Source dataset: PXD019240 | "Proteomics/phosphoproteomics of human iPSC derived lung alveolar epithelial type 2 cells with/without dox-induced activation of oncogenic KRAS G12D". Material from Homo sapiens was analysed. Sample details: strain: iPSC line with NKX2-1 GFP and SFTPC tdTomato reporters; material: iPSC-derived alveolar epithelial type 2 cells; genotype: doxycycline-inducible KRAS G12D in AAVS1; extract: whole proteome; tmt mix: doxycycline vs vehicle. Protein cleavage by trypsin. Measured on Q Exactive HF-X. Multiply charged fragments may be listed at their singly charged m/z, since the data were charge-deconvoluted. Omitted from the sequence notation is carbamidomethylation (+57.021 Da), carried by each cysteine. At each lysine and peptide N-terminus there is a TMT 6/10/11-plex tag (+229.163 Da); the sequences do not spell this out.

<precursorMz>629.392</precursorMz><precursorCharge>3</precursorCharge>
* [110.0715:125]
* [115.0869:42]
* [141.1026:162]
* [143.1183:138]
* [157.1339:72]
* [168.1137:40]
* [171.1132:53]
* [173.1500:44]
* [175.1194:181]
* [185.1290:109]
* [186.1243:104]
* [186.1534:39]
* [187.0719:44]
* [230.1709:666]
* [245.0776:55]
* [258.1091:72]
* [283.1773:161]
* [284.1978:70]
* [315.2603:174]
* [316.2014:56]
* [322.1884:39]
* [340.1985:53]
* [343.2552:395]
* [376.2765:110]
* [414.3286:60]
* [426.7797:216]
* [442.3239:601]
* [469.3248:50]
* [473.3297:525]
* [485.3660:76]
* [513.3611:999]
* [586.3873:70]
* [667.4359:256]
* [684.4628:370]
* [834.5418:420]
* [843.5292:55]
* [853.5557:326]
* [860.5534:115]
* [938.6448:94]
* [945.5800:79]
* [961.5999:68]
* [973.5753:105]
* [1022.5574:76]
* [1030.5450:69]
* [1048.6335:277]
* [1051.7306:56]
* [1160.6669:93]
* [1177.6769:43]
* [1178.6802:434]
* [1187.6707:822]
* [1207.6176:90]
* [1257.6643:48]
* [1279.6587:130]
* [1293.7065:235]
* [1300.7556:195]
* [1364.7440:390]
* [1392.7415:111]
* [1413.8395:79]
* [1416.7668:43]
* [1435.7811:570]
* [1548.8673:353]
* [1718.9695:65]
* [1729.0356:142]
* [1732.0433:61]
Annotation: y1 = 376.28, y2 = 473.33, b4 = 973.58, b6 = 1187.67, b7 = 1300.76, b8 = 1413.84, a4 = 945.58, whole tag = 230.17
Peptide call: EQKEVDLIPK (0.95)
PTMs: only the fixed ones; Chemical formula: C77[13C]12H151N16[15N]3O24; Monoisotopic mass: 1885.1493 Da; Backbone bonds with an ion: 5 of 9